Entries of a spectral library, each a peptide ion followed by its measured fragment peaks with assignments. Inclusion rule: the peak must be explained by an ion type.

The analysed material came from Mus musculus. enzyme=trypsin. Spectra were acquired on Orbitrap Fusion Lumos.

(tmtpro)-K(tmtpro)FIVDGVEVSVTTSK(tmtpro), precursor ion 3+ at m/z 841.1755
1. (305.2157 385) <cleaved tag>
2. (442.7991 380) <b2^2>
3. (451.3223 628) <y1>
4. (499.3416 405) <b3^2>
5. (538.3548 591) <y2>
6. (548.8755 304) <b4^2>
7. (606.3892 898) <b5^2>
8. (634.8979 937) <b6^2>
9. (639.4031 579) <y3>
10. (684.4354 631) <b7^2>
11. (737.5228 132) <b1>
12. (740.4502 770) <y4>
13. (748.9561 1000) <b8^2>
14. (798.4914 308) <b9^2>
15. (832.9972 288) <b10-H2O^2>
16. (839.5230 238) <y5>
17. (926.5547 457) <y6>
18. (997.6761 123) <b3>
19. (1025.6290 154) <y7>
20. (1211.7698 184) <b5>
Chance of being right: 0.99

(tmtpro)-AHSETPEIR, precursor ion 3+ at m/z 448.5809
1. (110.0717 1000) <immonium H>
2. (158.0937 60) <y1-NH3>
3. (175.1197 231) <y1>
4. (199.1083 57) <internal TP>
5. (227.1051 101) <internal PE>
6. (257.1602 270) <b2^2>
7. (257.6575 68) <y4^2>
8. (271.1769 52) <y2-NH3>
9. (288.2049 281) <y2>
10. (291.6719 95) <b3-H2O^2>
11. (300.6772 105) <b3^2>
12. (305.2163 125) <cleaved tag>
13. (348.2578 136) <a1>
14. (376.2531 586) <b1>
15. (415.7199 50) <b5^2>
16. (417.2462 55) <y3>
17. (485.3207 59) <a2>
18. (497.2757 115) <y4-NH3>
19. (514.3007 184) <y4>
20. (615.3496 137) <y5>
21. (744.3932 80) <y6>
22. (831.4314 148) <y7>
Chance of being right: 0.99